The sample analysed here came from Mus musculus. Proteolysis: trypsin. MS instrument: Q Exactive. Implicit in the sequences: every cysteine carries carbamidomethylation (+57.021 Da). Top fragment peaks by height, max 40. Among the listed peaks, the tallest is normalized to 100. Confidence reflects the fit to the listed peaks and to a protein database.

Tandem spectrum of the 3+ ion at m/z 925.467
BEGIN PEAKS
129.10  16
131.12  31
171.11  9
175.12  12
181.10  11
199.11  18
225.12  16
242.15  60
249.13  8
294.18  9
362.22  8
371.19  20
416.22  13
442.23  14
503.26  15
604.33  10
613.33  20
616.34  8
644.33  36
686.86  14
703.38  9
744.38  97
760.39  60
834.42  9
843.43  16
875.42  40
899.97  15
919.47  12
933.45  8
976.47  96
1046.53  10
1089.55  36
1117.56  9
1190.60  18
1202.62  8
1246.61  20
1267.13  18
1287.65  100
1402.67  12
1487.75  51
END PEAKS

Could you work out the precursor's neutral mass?
Using (m/z − 1.00728) × 3, the mass is 2773.379 Da.

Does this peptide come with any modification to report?
None to report.

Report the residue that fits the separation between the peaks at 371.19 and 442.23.
Peak-to-peak difference 71.04; matches alanine (A), residue mass 71.04.

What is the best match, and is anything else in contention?
LQEALERQKEFDPTITDGSLSGPSR
Assignment confidence: 0.99

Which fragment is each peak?
internal PT-CO = 171.11, y1 = 175.12, internal PT-H2O = 181.10, internal PT = 199.11, b2-NH3 = 225.12, b2 = 242.15, b3 = 371.19, y4 = 416.22, b4 = 442.23, y5 = 503.26, b10-H2O^2 = 604.33, b10^2 = 613.33, y6 = 616.34, y13^2 = 644.33, b11^2 = 686.86, y7 = 703.38, b12^2 = 744.38, y8 = 760.39, b14-H2O^2 = 834.42, b14^2 = 843.43, y9 = 875.42, b15^2 = 899.97, precursor-H2O^3 = 919.47, y10 = 976.47, y11 = 1089.55, y12 = 1190.60, y22^2 = 1202.62, y23^2 = 1267.13, y13 = 1287.65, y14 = 1402.67, b12 = 1487.75

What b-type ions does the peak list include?
b2, b3, b4, b10, b11, b12, b14 and b15.

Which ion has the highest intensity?
The ion observed at m/z 1287.65 is y13. It represents the last 13 residues (PTITDGSLSGPSR), charge 1+.